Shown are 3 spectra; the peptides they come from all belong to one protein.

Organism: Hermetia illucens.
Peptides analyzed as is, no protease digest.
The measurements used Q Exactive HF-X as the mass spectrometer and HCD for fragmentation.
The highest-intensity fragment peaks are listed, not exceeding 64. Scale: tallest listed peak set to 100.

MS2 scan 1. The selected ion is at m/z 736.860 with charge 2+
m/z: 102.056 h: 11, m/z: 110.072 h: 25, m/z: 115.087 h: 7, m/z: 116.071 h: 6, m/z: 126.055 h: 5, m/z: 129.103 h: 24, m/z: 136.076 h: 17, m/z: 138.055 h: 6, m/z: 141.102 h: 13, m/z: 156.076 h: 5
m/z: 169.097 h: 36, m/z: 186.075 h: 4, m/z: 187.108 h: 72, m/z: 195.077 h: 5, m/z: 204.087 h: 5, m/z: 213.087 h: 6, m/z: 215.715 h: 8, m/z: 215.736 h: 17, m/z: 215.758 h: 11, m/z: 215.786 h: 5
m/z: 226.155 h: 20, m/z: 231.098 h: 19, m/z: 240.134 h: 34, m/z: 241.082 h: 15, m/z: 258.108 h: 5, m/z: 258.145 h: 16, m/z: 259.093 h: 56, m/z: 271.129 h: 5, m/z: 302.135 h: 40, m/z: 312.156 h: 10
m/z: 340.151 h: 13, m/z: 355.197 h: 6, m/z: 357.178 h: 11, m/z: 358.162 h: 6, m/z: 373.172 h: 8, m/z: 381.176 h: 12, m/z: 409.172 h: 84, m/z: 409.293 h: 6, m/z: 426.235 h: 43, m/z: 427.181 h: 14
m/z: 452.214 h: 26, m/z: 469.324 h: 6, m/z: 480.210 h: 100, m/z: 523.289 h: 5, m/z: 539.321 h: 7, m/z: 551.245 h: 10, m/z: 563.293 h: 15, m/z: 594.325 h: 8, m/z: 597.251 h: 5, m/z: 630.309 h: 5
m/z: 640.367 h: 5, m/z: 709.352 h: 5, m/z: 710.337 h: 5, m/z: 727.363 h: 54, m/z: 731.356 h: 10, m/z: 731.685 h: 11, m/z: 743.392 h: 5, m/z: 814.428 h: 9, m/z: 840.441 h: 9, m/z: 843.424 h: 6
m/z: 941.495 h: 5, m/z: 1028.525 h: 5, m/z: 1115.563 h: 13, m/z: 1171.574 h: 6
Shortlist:
  EEVSSTLPKEAPAD, 0.99
Fragment annotation: 102.056 a1; 231.098 a2; 240.134 int. APA; 241.082 b2-H2O; 259.093 b2; 302.135 y3; 340.151 b3-H2O; 355.197 int. PKE; 358.162 b3; 373.172 y4; 426.235 int. PKEA; 427.181 b4-H2O; 523.289 int. PKEAP; 594.325 int. PKEAPA; 630.309 y6; 709.352 y7-H2O; 710.337 y7-NH3; 727.363 y7; 840.441 y8; 941.495 y9; 1028.525 y10; 1115.563 y11; 1171.574 b11

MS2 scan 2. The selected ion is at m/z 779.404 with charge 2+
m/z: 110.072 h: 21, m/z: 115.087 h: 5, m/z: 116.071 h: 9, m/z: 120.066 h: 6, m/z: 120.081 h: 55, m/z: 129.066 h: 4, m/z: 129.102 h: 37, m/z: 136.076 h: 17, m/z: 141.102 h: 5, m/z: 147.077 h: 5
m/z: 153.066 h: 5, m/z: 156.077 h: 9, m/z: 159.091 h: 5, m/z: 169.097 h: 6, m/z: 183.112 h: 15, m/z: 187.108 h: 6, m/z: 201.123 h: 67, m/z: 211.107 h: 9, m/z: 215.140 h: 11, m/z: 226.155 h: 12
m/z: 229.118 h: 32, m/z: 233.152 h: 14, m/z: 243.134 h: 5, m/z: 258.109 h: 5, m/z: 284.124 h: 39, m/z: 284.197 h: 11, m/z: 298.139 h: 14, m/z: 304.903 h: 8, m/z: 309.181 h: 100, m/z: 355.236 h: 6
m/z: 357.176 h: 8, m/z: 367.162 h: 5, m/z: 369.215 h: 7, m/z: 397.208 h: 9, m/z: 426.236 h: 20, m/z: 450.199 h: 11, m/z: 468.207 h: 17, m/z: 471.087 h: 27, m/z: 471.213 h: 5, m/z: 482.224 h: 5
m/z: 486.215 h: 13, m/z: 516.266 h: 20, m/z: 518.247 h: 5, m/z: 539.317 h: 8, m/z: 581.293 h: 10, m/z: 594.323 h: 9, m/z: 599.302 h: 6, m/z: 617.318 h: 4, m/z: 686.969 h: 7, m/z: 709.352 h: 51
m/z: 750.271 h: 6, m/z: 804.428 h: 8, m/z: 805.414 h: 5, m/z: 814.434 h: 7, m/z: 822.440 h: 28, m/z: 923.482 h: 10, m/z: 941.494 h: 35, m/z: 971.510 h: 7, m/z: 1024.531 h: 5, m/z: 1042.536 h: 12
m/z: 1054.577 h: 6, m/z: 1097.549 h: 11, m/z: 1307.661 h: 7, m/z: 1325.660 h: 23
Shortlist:
  EVSSTLPKEAPADLT, 0.99
Fragment annotation: 120.066 y1; 201.123 a2; 211.107 b2-H2O; 215.140 y2-H2O; 229.118 b2; 233.152 y2; 284.124 int. PAD; 298.139 b3-H2O; 397.208 int. PADL; 426.236 int. PKEA; 486.215 b5-H2O; 516.266 y5; 594.323 int. PKEAPA; 599.302 b6-H2O; 617.318 b6; 923.482 y9-H2O; 941.494 y9; 971.510 b9; 1024.531 b10-H2O; 1042.536 b10; 1054.577 y10; 1307.661 b13-H2O; 1325.660 b13

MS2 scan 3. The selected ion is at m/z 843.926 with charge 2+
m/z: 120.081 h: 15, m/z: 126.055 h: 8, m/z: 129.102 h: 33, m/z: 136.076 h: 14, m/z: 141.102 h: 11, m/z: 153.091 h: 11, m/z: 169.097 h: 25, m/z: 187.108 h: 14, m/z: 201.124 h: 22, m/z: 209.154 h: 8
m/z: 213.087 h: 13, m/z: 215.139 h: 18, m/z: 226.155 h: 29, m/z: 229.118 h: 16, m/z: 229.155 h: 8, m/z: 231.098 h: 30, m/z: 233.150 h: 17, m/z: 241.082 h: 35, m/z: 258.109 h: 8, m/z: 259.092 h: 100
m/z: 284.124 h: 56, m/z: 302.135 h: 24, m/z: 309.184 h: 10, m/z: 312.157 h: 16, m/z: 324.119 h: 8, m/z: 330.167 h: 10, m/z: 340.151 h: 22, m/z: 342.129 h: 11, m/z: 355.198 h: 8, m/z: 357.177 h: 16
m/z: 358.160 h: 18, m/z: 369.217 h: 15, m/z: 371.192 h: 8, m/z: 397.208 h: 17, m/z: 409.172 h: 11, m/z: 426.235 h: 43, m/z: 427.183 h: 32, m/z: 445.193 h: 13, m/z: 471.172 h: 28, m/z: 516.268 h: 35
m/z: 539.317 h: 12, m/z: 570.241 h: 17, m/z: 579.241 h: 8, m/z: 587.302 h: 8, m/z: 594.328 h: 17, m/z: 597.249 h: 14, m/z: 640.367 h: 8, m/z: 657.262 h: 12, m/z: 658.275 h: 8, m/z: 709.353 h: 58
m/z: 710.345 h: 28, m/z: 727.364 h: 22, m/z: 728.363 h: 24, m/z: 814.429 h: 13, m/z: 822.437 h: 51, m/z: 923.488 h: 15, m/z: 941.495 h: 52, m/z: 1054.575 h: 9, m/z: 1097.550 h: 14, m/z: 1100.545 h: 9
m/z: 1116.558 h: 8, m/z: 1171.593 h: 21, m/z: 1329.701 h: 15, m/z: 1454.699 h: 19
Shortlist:
  EEVSSTLPKEAPADLT, 0.99
Fragment annotation: 215.139 y2-H2O; 231.098 a2; 233.150 y2; 241.082 b2-H2O; 259.092 b2; 284.124 int. PAD; 330.167 a3; 340.151 b3-H2O; 355.198 int. PKE; 358.160 b3; 397.208 int. PADL; 426.235 int. PKEA; 427.183 b4-H2O; 445.193 b4; 516.268 y5; 587.302 y6; 594.328 int. PKEAPA; 923.488 y9-H2O; 941.495 y9; 1054.575 y10; 1100.545 b10; 1171.593 b11; 1329.701 y13; 1454.699 b14

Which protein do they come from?
Uncharacterized protein (HERILL_LOCUS142, A0A7R8YKT0).

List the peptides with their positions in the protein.
EEVSSTLPKEAPAD (22-35), EEVSSTLPKEAPADLT (22-37), EVSSTLPKEAPADLT (23-37).

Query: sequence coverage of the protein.
16% coverage, from 16 of 97 residues.